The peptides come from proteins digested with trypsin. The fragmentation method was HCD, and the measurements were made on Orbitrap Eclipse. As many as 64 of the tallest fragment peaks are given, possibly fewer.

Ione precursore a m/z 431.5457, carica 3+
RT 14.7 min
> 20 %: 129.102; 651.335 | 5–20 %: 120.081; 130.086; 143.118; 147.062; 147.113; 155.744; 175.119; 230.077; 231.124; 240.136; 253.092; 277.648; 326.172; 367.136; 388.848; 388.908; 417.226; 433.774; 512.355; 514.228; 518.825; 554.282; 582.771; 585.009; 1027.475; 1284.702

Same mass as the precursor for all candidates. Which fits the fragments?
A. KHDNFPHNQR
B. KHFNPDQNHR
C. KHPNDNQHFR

Option A: KHDNFPHNQR. A count of matched b and y ions gives 8 for A, 5 for B and 3 for C.

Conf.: 0.99
Ion assignments: y1 175.119; y3 417.226; y4 554.282; y4^2 277.648; y5 651.335; y5^2 326.172; y8 1027.475; y9^2 582.771; y9^3 388.848; int. HDN 367.136; imm(F) 120.081